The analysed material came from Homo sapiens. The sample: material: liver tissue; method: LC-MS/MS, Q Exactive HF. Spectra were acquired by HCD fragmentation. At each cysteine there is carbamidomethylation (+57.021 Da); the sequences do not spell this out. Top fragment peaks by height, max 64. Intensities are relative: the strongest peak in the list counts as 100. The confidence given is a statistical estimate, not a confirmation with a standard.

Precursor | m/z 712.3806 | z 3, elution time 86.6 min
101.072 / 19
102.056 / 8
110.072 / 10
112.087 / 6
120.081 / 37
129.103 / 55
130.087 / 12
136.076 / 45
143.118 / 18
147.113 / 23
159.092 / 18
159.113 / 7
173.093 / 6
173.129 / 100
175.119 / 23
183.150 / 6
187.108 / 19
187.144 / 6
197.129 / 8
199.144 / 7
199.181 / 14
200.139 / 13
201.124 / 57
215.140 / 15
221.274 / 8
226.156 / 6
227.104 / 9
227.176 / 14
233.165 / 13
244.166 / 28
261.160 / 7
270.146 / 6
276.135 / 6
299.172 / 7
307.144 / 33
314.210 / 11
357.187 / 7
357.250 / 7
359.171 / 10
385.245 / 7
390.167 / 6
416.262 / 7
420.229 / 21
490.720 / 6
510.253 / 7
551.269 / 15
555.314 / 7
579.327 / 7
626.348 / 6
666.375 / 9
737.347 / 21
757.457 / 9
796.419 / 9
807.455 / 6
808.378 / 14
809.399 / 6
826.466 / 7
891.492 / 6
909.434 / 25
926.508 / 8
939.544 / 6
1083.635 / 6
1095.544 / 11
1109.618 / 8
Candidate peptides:
* TVIAKPSELTSVTAWMLCK 0.99
Modified residues: only the fixed ones
Chemical formula: C95H159N23O28S2
Theoretical neutral mass: 2134.1166 Da
Cleavages seen: 13 of 18
Taxon: Homo sapiens
Measured neutral mass: 2134.120 Da
Interpreted peaks: 102.056: immonium E, 129.103: y1-H2O, 130.087: y1-NH3, 147.113: y1, 159.092: immonium W, 159.113: internal SV-CO, 173.093: internal TA, 173.129: a2, 187.108: internal SV, 187.144: internal LT-CO, 197.129: internal LT-H2O, 200.139: internal AK, 201.124: b2, 215.140: internal LT, 226.156: internal KP, 276.135: y4^2, 307.144: y2, 314.210: b3, 357.250: a4, 359.171: internal TAW, 385.245: b4, 420.229: y3, 551.269: y4, 555.314: b11-H2O^2, 737.347: y5, 808.378: y6, 826.466: b8, 909.434: y7, 939.544: b9, 1095.544: y9, 1109.618: b11-H2O